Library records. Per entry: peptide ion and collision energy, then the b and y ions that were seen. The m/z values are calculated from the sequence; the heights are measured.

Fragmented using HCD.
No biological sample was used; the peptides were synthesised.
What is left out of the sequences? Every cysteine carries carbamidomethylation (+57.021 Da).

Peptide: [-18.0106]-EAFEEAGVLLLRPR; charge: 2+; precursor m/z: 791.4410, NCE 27
(175.1190, 9)(y1) (272.1717, 42)(y2) (330.1448, 9)(b3) (428.2728, 12)(y3) (459.1874, 16)(b4) (462.3111, 10)(y8++) (497.8297, 100)(y9++) (541.3569, 10)(y4)
(562.3510, 77)(y10++) (588.2300, 16)(b5) (626.8723, 7)(y11++) (654.4410, 9)(y5) (659.2672, 14)(b6) (716.2886, 25)(b7) (767.5250, 18)(y6) (815.3570, 19)(b8)
(923.6149, 12)(y8) (928.4411, 9)(b9) (994.6520, 7)(y9) (1310.7103, 20)(b12)

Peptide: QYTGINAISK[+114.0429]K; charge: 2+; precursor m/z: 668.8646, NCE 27
(147.1128, 4)(y1) (292.1292, 29)(b2) (387.7271, 2)(y6++) (389.2507, 23)(y2) (393.1768, 14)(b3) (450.1983, 4)(b4) (476.2827, 70)(y3) (523.3036, 12)(y9++)
(563.2824, 6)(b5) (589.3668, 37)(y4) (604.8353, 3)(y10++) (677.3253, 3)(b6) (748.3624, 5)(b7) (774.4468, 100)(y6) (861.4465, 4)(b8) (887.5309, 12)(y7)
(944.5524, 43)(y8) (1045.6000, 73)(y9)

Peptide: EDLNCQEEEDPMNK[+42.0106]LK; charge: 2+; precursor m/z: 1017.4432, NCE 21
(147.1128, 8)(y1) (260.1969, 24)(y2) (430.3024, 11)(y3) (472.2038, 8)(b4) (544.3453, 28)(y4) (632.2344, 10)(b5) (760.2930, 22)(b6) (772.4386, 100)(y6)
(781.8449, 22)(y12++) (838.8663, 28)(y13++) (887.4655, 51)(y7) (887.8484, 9)(b14++) (889.3356, 12)(b7) (895.4084, 9)(y14++) (1016.5081, 33)(y8) (1145.5507, 45)(y9)
(1147.4208, 13)(b9) (1262.4478, 42)(b10) (1274.5933, 41)(y10) (1402.6519, 28)(y11) (1562.6825, 12)(y12)

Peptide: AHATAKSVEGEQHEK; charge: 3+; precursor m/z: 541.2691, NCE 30
(147.1128, 4)(y1) (209.1033, 49)(b2) (276.1554, 4)(y2) (280.1404, 10)(b3) (334.1797, 1)(b7++) (381.1881, 3)(b4) (383.7140, 4)(b8++) (413.2143, 3)(y3)
(452.2252, 4)(b5) (478.2276, 3)(y8++) (521.7437, 3)(y9++) (541.2729, 100)(y4) (580.3202, 3)(b6) (585.7911, 5)(y10++) (621.3097, 4)(y11++) (667.3522, 2)(b7)
(670.3155, 1)(y5) (671.8335, 13)(y12++) (673.8260, 3)(b13++) (707.3521, 67)(y13++) (727.3369, 19)(y6) (738.3473, 5)(b14++) (856.3795, 17)(y7) (955.4479, 7)(y8)
(1042.4800, 11)(y9)

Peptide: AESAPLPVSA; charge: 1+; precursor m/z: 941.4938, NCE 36
(177.0870, 17)(y2) (201.0870, 28)(b2) (276.1554, 13)(y3) (288.1190, 26)(b3) (359.1561, 9)(b4) (373.2082, 100)(y4) (456.2089, 10)(b5) (486.2922, 6)(y5)
(569.2930, 2)(b6) (583.3450, 5)(y6) (666.3457, 1)(b7)

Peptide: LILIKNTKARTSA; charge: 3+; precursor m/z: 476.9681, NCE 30
(227.1754, 18)(b2) (340.2595, 2)(b3) (424.7329, 3)(y8++) (434.2358, 1)(y4) (488.7803, 28)(y9++) (505.2729, 6)(y5) (545.3224, 26)(y10++) (601.8644, 100)(y11++)
(633.3679, 3)(y6) (658.4064, 17)(y12++) (734.4155, 4)(y7) (848.4584, 9)(y8) (976.5534, 5)(y9)

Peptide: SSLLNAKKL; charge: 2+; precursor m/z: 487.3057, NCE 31
(132.1019, 32)(y1) (175.0713, 65)(b2) (260.1969, 50)(y2) (288.1554, 46)(b3) (343.7316, 21)(y6++) (388.2918, 18)(y3) (400.2737, 34)(y7++) (459.3289, 17)(y4)
(573.3719, 86)(y5) (686.4559, 100)(y6) (714.4145, 18)(b7) (799.5400, 33)(y7)

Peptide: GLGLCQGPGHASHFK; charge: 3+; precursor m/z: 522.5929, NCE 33
(147.1128, 26)(y1) (171.1128, 67)(b2) (228.1343, 49)(b3) (294.1812, 40)(y2) (341.2183, 2)(b4) (363.6877, 7)(y6++) (431.2401, 17)(y3) (440.7249, 17)(y8++)
(469.2356, 39)(y9++) (518.2722, 26)(y4) (524.7533, 49)(b11++) (533.2649, 11)(y10++) (589.3093, 32)(y5) (613.2802, 100)(y11++) (669.8222, 12)(y12++) (698.3329, 99)(y13++)
(726.3682, 17)(y6) (783.3818, 13)(b8) (880.4424, 56)(y8) (937.4639, 84)(y9) (1048.4993, 20)(b11) (1065.5225, 7)(y10) (1225.5531, 6)(y11)

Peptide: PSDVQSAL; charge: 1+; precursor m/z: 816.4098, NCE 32
(132.1019, 2)(y1) (185.0921, 8)(b2) (203.1390, 3)(y2) (300.1190, 100)(b3) (399.1874, 47)(b4) (418.2296, 4)(y4) (527.2460, 22)(b5) (614.2780, 9)(b6)
(685.3151, 5)(b7)

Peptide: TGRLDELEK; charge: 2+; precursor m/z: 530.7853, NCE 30
(147.1128, 56)(y1) (159.0764, 3)(b2) (276.1554, 23)(y2) (315.1775, 4)(b3) (336.6692, 5)(b6++) (389.2395, 15)(y3) (393.2112, 4)(b7++) (518.2820, 13)(y4)
(543.2885, 34)(b5) (633.3090, 2)(y5) (672.3311, 63)(b6) (746.3931, 4)(y6) (785.4152, 67)(b7) (914.4578, 100)(b8)

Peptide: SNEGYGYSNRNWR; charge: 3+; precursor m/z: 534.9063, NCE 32
(175.1190, 8)(y1) (202.0822, 30)(b2) (331.1248, 4)(b3) (416.7123, 10)(y6++) (475.2412, 2)(y3) (498.2439, 11)(y7++) (526.7546, 95)(y8++) (608.2863, 41)(y9++)
(636.7971, 100)(y10++) (701.3184, 91)(y11++) (758.3398, 7)(y12++)

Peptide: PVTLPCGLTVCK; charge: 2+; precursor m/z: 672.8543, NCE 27
(147.1128, 7)(y1) (197.1284, 26)(b2) (298.1761, 35)(b3) (307.1435, 8)(y2) (406.2119, 1)(y3) (411.2602, 17)(b4) (467.7279, 13)(y8++) (507.2596, 6)(y4)
(524.2699, 1)(y9++) (677.3651, 5)(y6) (837.3958, 4)(y7) (934.4485, 100)(y8) (1047.5326, 13)(y9) (1148.5802, 37)(y10) (1247.6487, 4)(y11)

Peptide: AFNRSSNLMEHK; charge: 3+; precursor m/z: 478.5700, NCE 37
(147.1128, 38)(y1) (219.1128, 15)(b2) (245.1321, 5)(b4++) (272.6310, 3)(y4++) (284.1717, 100)(y2) (329.1731, 2)(y5++) (413.2143, 24)(y3) (489.2568, 14)(b4)
(511.2478, 5)(b9++) (544.2548, 75)(y4) (576.2889, 12)(b5) (608.2986, 32)(y10++) (657.3389, 22)(y5) (663.3209, 21)(b6) (681.8328, 19)(y11++) (771.3818, 8)(y6)
(777.3638, 87)(b7) (858.4138, 4)(y7) (890.4479, 9)(b8) (945.4459, 10)(y8) (1150.5310, 4)(b10)

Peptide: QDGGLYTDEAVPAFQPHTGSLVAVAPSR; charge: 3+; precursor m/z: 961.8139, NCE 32
(175.1190, 4)(y1) (244.0928, 11)(b2) (301.1143, 4)(b3) (358.1357, 15)(b4) (359.2037, 18)(y3) (430.2408, 27)(y4) (471.2198, 13)(b5) (529.3093, 7)(y5)
(597.8331, 11)(y12++) (600.3464, 16)(y6) (634.2831, 6)(b6) (646.3595, 27)(y13++) (699.4148, 9)(y7) (710.3888, 3)(y14++) (735.3308, 2)(b7) (783.9230, 8)(y15++)
(812.4988, 4)(y8) (819.4415, 3)(y16++) (867.9680, 100)(y17++) (899.5309, 5)(y9) (917.5021, 12)(y18++) (953.0207, 4)(y19++) (956.5524, 24)(y10) (979.4003, 1)(b9)
(1017.5420, 5)(y20++) (1050.4375, 3)(b10) (1057.6000, 25)(y11) (1075.0554, 4)(y21++) (1125.5793, 6)(y22++) (1149.5059, 3)(b11) (1194.6589, 10)(y12) (1207.1110, 4)(y23++)
(1291.7117, 76)(y13) (1419.7703, 8)(y14) (1566.8387, 4)(y15) (1637.8759, 2)(y16) (1734.9286, 27)(y17)